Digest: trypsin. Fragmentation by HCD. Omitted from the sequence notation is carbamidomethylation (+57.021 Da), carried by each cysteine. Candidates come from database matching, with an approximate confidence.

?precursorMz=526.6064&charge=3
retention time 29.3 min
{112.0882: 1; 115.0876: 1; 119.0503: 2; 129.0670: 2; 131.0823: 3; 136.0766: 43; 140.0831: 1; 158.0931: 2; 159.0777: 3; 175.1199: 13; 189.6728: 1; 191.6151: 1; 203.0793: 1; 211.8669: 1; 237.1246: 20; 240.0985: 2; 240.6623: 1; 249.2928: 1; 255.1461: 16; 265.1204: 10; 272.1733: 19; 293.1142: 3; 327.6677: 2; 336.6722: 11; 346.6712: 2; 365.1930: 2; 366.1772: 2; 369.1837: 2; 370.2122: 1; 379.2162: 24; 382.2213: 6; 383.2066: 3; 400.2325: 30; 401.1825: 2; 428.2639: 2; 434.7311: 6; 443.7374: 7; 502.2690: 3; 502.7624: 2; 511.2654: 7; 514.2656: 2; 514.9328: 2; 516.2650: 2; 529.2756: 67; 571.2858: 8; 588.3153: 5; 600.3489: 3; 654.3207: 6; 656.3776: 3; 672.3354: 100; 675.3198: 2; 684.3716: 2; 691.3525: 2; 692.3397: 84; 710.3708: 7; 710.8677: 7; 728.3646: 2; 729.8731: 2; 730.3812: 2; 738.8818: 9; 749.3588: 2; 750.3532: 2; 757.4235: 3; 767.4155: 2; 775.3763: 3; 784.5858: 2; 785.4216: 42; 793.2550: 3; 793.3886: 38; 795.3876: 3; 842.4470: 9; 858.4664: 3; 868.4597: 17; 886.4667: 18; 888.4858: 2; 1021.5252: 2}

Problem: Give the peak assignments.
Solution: 175.12: y1 +R, 272.17: y2 +P, 400.23: y3 +Q, 529.28: y4 +Q(+0.98), 692.34: y5 +Y, 346.67: y5²⁺, 793.39: y6 +T, 710.37: y11²⁺, 738.88: y12²⁺ +G, 159.08: b2 +TG, 428.26: b4 +IR, 672.34: b6 +ED, 336.67: b6²⁺, 785.42: b7 +I, 886.47: b8 +T, 443.74: b8²⁺, 158.09: y1-NH3, 255.15: y2-NH3, 382.22: y3-H2O, 383.21: y3-NH3, 511.27: y4-H2O, 675.32: y5-NH3, 775.38: y6-H2O, 729.87: y12-H2O²⁺, 654.32: b6-H2O, 327.67: b6-H2O²⁺, 767.42: b7-H2O, 868.46: b8-H2O, 434.73: b8-H2O²⁺, 516.27: b9-H2O²⁺, 131.08: a2, 757.42: a7, 237.12: int(TY-CO), 265.12: int(TY), 293.11: int(YQ(+0.98)), 401.18: int(RED), 514.27: int(IRED), 112.09: R-NH3 immonium, 136.08: Y immonium, 710.87: y11²⁺ M+1, 730.38: y12-H2O²⁺ M+1

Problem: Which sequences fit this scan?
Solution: TGIREDITYQ(+0.98)QPR
Certainty: 0.99